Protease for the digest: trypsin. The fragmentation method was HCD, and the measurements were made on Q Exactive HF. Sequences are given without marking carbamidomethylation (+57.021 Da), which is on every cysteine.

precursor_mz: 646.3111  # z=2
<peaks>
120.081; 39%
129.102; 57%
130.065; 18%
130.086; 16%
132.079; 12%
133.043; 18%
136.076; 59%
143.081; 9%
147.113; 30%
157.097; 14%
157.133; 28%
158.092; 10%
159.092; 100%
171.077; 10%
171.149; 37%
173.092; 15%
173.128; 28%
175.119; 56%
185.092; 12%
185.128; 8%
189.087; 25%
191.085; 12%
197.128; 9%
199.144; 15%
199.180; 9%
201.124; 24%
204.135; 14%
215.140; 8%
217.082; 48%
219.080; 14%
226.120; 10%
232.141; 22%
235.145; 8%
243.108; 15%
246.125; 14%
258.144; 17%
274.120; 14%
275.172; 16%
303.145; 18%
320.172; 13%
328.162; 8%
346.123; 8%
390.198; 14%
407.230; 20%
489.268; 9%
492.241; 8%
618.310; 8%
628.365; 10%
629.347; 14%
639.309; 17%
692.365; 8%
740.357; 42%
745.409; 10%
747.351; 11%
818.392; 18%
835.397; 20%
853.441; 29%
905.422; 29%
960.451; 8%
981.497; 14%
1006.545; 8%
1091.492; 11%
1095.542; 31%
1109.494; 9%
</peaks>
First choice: SEMAQAIEIDGK, likely, 65%
Marked peaks: y_1 (147.113) | y_2 (204.135) | y_7 (745.409) | b_2 (217.082) | y_1-H2O (129.102) | y_1-NH3 (130.086) | a_2 (189.087)